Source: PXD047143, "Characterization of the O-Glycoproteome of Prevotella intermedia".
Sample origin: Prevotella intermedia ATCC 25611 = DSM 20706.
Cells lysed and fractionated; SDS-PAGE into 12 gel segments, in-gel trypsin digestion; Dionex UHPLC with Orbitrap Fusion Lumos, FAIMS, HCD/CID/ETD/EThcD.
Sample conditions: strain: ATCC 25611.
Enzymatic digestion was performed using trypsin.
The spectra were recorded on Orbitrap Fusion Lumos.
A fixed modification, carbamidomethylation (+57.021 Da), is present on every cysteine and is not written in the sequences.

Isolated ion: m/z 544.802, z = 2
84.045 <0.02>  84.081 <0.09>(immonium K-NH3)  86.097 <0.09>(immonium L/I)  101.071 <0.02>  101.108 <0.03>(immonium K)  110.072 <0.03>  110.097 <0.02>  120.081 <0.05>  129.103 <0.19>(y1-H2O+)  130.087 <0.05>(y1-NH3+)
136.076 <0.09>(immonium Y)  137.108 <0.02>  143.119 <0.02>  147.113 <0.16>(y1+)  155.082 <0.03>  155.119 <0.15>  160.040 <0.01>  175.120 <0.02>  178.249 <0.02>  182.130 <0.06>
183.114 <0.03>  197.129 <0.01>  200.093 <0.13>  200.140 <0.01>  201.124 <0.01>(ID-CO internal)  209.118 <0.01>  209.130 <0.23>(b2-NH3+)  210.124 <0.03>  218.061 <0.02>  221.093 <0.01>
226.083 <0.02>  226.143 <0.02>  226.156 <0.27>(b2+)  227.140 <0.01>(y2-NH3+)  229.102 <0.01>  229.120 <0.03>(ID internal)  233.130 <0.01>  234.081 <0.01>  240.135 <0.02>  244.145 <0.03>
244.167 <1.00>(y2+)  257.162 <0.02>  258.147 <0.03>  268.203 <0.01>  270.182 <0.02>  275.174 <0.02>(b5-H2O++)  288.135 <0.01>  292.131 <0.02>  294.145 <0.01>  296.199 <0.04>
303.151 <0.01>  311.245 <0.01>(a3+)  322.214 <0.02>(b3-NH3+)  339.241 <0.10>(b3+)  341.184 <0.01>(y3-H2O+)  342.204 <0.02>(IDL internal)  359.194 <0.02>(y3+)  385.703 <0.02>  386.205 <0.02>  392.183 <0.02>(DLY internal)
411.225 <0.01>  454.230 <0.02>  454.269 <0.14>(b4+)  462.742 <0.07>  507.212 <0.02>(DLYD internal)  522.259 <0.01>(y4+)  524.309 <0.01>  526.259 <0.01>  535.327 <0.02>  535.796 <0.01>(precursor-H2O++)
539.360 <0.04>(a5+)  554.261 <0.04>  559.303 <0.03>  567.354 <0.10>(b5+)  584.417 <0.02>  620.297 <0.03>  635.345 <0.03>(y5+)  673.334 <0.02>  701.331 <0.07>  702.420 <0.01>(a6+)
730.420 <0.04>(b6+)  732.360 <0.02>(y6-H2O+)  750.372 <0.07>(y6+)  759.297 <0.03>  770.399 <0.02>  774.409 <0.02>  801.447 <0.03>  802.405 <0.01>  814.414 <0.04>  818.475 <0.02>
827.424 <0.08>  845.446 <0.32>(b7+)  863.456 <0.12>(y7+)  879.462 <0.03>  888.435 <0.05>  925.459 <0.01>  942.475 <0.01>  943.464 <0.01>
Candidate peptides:
1) (+26)-AKIDLYDPK (confidence 85%)
2) something unlisted (confidence 15%)
PTMs: an acetaldehyde adduct on the N-terminus
Matched intensity: 66%
Bonds covered: 7 of 8